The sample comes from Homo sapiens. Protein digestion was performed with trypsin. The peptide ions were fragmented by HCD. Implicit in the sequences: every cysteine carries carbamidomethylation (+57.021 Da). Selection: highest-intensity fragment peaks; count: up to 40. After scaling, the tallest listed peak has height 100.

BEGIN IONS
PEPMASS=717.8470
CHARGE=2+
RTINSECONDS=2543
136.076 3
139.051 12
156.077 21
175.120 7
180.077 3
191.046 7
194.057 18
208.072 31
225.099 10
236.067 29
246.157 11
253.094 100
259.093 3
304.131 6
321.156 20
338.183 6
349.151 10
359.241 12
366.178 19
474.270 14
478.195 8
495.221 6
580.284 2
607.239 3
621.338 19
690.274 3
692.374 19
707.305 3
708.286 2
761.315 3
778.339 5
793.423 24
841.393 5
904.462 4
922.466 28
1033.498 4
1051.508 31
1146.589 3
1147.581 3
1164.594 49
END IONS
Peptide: (ac)-NNLEETAFDIAR
Confidence in the match: 99%
Could also be: none
Modifications: acetylation on the N-terminus
Formula: C61H95N17O23
Calculated mass: 1433.6787 Da
Precursor mass error: +0.5 ppm
Share of listed intensity explained: 63%
Bond coverage: 10 of 11
Source protein: Ankyrin repeat domain-containing protein 49 (ANKRD49, Q8WVL7)
Taxon: Homo sapiens
Precursor neutral mass: 1433.679 Da
Order taken from the database: N1-N2
Identified fragments: 175.120 = y1 | 246.157 = y2 | 359.241 = y3 | 474.270 = y4 | 621.338 = y5 | 692.374 = y6 | 793.423 = y7 | 922.466 = y8 | 1051.508 = y9 | 1164.594 = y10 | 904.462 = y8-H2O | 1033.498 = y9-H2O | 1146.589 = y10-H2O | 253.094 = b2-H2O | 366.178 = b3-H2O | 495.221 = b4-H2O | 259.093 = EE internal